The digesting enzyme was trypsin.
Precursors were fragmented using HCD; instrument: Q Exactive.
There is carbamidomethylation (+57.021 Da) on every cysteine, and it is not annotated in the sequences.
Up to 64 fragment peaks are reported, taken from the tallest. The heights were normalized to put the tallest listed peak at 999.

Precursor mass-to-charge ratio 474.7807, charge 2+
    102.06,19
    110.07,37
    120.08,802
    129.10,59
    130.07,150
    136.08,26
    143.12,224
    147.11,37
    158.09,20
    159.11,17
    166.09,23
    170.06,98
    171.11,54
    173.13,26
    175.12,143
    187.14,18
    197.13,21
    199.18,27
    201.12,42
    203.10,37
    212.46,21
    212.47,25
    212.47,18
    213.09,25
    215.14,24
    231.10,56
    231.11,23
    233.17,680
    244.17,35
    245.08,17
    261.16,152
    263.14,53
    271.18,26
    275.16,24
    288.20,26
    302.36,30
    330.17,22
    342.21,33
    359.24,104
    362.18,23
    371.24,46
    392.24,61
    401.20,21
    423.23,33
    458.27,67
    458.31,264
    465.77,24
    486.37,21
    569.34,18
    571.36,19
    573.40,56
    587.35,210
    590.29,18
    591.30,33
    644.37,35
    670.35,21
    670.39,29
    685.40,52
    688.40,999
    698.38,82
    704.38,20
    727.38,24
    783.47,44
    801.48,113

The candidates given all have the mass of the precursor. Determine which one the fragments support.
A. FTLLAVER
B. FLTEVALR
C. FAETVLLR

Answer: B
A count of matched b and y ions gives 3 for A, 8 for B and 3 for C.

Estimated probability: 99%
Marked peaks: 175.12 -> y1, 288.20 -> y2, 359.24 -> y3, 458.31 -> y4, 587.35 -> y5, 688.40 -> y6, 801.48 -> y7, 261.16 -> b2, 158.09 -> y1-NH3, 271.18 -> y2-NH3, 342.21 -> y3-NH3, 569.34 -> y5-H2O, 670.39 -> y6-H2O, 783.47 -> y7-H2O, 392.24 -> y7-H2O^2, 233.17 -> a2, 465.77 -> prec-H2O^2, 143.12 -> VA-CO internal, 171.11 -> VA internal, 187.14 -> LT-CO internal, 197.13 -> LT-H2O internal, 203.10 -> TE-CO internal, 213.09 -> TE-H2O internal, 215.14 -> LT internal, 231.10 -> TE internal, 330.17 -> TEV internal, 401.20 -> TEVA internal, 102.06 -> immonium E, 120.08 -> immonium F